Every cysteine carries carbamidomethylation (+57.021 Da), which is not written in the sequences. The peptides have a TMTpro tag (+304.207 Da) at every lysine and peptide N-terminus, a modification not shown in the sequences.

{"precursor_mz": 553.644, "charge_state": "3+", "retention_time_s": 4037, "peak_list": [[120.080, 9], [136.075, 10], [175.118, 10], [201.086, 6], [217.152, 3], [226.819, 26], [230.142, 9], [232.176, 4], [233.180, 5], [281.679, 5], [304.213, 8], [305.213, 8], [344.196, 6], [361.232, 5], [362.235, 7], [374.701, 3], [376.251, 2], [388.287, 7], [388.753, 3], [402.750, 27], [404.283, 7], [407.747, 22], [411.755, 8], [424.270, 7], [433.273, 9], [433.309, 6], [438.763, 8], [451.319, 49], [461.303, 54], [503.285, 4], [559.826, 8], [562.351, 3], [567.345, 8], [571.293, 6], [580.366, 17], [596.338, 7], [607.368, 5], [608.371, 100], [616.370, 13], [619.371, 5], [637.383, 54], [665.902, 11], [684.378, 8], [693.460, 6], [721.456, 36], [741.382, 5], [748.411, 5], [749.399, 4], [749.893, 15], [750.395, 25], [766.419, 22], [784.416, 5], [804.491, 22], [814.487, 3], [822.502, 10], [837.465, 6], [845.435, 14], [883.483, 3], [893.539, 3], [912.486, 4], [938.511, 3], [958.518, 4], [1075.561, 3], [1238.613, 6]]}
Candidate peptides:
- VYYDLLEQRR (prob. 0.90)
Modifications: only the fixed ones
Formula: C69[13C]7H120N18[15N]2O21
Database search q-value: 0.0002
Fragment ions: [(175.12, "y(1)"), (230.14, "y(3)++"), (814.49, "y(6)"), (407.75, "y(6)++"), (404.28, "b(1)"), (567.35, "b(2)"), (845.44, "b(4)"), (958.52, "b(5)"), (571.29, "y(4)-NH3"), (684.38, "y(5)-NH3"), (912.49, "y(7)-NH3"), (1238.61, "y(9)-NH3"), (136.08, "immonium Y"), (305.21, "intact tag")]
Probable co-eluting peptide: GVFLTAEGEK [z=3] - y(1) 451.32, b(2) 461.30, y(2) 580.37, b(3) 608.37, y(3) 637.38, b(4) 721.46, y(4) 766.42, b(5) 822.50, y(5) 837.47, b(6) 893.54, y(6) 938.51

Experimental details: The peptides result from digestion with trypsin. Acquisition instrument: Orbitrap Fusion Lumos.